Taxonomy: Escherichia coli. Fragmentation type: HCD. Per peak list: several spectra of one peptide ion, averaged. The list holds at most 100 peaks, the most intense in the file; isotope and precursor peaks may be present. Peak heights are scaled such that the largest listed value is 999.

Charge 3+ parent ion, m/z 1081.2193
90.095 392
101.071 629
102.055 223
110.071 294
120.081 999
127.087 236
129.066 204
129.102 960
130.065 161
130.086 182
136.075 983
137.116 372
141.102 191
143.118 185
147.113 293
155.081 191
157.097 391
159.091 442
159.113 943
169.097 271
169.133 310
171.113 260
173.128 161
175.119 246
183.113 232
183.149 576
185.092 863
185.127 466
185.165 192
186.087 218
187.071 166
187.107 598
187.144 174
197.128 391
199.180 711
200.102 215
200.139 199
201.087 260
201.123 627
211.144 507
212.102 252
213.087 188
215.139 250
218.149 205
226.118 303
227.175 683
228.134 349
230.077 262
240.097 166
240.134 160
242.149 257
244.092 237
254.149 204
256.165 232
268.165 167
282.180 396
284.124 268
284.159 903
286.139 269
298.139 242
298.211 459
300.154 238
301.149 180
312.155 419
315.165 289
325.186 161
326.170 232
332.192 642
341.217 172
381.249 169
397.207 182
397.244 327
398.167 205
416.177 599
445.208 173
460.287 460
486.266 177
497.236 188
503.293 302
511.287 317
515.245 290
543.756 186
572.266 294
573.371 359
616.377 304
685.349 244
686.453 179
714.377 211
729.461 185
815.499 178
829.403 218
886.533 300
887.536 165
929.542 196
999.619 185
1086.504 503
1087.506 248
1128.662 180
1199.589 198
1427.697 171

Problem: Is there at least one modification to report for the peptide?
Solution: Reportable modification: yes; carboxylation on D16.

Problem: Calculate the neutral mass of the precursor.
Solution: 3240.636 Da, which is the difference m/z − 1.00728 multiplied by 3.

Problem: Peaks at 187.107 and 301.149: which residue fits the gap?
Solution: gap=114.042; residue=asparagine (N); residue mass=114.043

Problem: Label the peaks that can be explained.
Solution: y1 = 147.113, y2 = 218.149, y3 = 332.192, y4 = 460.287, y5 = 573.371, y6 = 686.453, y7 = 815.499, y8 = 886.533, y9 = 999.619, y10 = 1128.662, b2 = 187.107, b3 = 301.149, b4 = 416.177, b5 = 515.245, b7 = 714.377, b8 = 829.403, b10 = 1086.504, b10 2+ = 543.756, b11 = 1199.589, b13 = 1427.697, y1-H2O = 129.102, y1-NH3 = 130.086, y2-H2O = 200.139, y2-NH3 = 201.123, y3-NH3 = 315.165, b2-H2O = 169.097, b3-NH3 = 284.124, b4-H2O = 398.167, b5-H2O = 497.236, a2 = 159.113, internal DIG = 286.139, Imm-Q = 101.071, Imm-E = 102.055, y8 M+1 = 887.536, b10 M+1 = 1087.506

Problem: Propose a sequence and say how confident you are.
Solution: SVNDVKADEQILDIGD(co2)ASAQELAEILKNAK
Confidence: 99%

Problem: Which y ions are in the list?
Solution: y1, y2, y3, y4, y5, y6, y7, y8, y9 and y10.

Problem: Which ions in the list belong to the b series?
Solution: b2, b3, b4, b5, b7, b8, b10, b11 and b13.

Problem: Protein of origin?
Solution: Phosphoglycerate kinase (pgk, P0A799), residues 273 to 302.

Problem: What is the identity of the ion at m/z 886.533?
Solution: For m/z 886.533, the assignment is y8: the last 8 residues (AEILKNAK), charge 1+.